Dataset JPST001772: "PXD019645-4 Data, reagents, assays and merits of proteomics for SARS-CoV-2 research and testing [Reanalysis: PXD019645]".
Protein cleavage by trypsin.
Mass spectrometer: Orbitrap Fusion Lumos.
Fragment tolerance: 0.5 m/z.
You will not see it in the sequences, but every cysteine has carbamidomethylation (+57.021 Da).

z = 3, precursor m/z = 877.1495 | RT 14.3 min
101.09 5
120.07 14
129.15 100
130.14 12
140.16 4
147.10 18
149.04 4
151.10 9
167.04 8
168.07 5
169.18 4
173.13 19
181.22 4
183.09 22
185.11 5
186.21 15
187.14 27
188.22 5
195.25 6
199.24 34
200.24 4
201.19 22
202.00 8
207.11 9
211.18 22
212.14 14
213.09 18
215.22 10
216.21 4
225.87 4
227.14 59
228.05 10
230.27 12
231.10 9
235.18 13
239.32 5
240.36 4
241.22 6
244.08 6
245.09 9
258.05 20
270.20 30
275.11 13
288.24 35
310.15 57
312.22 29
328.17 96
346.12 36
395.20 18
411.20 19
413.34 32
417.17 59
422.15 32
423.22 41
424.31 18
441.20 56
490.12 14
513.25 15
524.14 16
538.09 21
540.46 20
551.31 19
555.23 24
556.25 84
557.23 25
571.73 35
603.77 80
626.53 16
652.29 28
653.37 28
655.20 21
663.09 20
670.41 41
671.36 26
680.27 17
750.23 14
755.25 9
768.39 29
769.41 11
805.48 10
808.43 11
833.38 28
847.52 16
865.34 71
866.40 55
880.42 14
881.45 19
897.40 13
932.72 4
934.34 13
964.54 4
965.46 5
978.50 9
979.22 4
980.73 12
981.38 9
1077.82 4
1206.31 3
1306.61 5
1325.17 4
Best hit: KTPETIPLTEDVLITLGKEEFQK - firm
Mods: none | Monoisotopic mass: 2628.4262 Da | Precursor mass error: +0.2 ppm | Intensity explained: 35% | Bond coverage: 14 of 22 | Precursor neutral mass: 2628.427 Da | Residues whose order the peaks leave open: K1-T2, P3-I6, P7-L8, D11-I14
Peaks accounted for: 129.15 y1-H2O; 556.25 b10²⁺; 865.34 y7; 310.15 b3-NH3; 441.20 b8²⁺; 670.41 b6; 422.15 y3; 652.29 b6-H2O; 653.37 y11²⁺ or b6-NH3; 258.05 y2-NH3; 540.46 y9²⁺; 663.09 b12²⁺ or y5-NH3; 551.31 y4; 147.10 y1; 213.09 b2-NH3; 680.27 y5; 120.07 F immonium; 880.42 b8; 275.11 y2; 230.27 b2; 980.73 y17²⁺; 808.43 y6; 978.50 y8; 981.38 b9; 1306.61 b12-H2O; 101.09 a1; 964.54 b9-NH3